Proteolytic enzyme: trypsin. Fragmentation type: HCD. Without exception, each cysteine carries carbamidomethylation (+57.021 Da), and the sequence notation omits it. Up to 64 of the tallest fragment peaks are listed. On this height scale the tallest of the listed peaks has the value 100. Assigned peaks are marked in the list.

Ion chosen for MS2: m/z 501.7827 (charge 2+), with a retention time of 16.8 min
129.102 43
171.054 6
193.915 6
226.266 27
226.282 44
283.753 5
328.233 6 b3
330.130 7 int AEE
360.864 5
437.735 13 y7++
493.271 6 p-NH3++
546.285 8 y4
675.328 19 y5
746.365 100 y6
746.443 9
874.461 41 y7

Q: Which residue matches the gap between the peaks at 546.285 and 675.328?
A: Delta = 129.043; match: glutamate (E) (residue mass 129.043).

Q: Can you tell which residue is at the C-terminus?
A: Arginine, R.

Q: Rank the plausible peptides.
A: KKAEELER
Estimated confidence: 0.99
Close rivals: none close

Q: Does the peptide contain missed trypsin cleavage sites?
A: missed=2; after K1 and K2.

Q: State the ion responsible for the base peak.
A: The peak at m/z 746.365 is the ion y6, which here means the last 6 residues (AEELER), charge 1+.

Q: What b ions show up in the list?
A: b3.